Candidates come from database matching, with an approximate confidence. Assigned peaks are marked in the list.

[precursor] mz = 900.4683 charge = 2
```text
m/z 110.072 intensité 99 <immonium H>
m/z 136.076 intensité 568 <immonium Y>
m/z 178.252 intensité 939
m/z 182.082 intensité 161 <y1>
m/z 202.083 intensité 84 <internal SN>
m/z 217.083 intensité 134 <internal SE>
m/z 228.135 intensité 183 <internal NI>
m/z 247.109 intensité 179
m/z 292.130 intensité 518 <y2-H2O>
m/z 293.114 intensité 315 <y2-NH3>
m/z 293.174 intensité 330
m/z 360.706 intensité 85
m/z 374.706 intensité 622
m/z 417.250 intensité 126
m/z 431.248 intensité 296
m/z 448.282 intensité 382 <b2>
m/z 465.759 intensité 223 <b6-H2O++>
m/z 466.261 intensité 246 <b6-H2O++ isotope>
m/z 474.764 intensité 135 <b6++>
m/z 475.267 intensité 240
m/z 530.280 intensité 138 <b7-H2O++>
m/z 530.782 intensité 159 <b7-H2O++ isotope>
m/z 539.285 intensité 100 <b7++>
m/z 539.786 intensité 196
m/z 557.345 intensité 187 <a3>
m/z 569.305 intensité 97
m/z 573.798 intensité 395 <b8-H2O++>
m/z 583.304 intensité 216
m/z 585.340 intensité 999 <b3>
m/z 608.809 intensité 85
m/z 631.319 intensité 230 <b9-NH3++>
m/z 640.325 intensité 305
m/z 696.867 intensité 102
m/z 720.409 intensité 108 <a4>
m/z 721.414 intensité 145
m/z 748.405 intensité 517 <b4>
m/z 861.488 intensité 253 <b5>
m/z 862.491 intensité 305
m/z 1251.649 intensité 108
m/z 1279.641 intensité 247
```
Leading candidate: (+229.16)-AFHYLSESNIVQY
Confidence: 99%
Modifications: a TMT 6/10/11-plex tag on the N-terminus
Calculated monoisotopic mass: 1798.9093 Da
Intensity explained: 57%
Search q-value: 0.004
Protein: Uroporphyrinogen decarboxylase (URO-D) domain-containing protein (Dhaf_0721, B8FVZ9)
Location: 89-101
Neutral mass: 1798.922 Da

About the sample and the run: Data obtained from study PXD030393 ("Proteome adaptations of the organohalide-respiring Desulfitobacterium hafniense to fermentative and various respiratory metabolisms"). Sample species: Desulfitobacterium hafniense DCB-2. The sample: strain: DCB-2; material: cells; extract: OFF-Gel peptide fraction; fraction: 04. Protease: trypsin. Recorded with HCD fragmentation (instrument: Orbitrap Fusion Lumos).